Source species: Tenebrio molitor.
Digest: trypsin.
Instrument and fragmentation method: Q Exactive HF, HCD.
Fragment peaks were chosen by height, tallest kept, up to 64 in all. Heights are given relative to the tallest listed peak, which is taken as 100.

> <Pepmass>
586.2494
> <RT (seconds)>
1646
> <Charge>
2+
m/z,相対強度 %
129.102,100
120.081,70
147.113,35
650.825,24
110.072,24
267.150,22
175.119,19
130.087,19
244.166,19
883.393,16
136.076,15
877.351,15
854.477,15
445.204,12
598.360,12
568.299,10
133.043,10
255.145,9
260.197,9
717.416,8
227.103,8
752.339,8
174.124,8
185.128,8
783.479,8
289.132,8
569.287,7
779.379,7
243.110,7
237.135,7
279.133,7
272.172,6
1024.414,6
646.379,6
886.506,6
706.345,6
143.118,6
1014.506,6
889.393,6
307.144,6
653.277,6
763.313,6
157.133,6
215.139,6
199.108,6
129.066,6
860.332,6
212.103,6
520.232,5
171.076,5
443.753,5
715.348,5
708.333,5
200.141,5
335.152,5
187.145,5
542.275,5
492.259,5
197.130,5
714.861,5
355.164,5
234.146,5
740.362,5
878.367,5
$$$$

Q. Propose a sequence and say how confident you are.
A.
1. FFNNEEEDK - 99%

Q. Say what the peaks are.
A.
mz,ion
120.081,imm(F)
129.102,y1-H2O
130.087,y1-NH3
147.113,y1
267.150,a2
520.232,y4
763.313,y6
860.332,y7-NH3
877.351,y7
1024.414,y8

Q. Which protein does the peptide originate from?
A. Vesicle-fusing ATPase (GEV33_010984, A0A8J6HBT9), residues 56 to 64.

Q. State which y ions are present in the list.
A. y1, y4, y6, y7 and y8.

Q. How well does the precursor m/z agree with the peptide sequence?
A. The theoretical value, m/z 586.2487, yields a relative error of +1.1 ppm.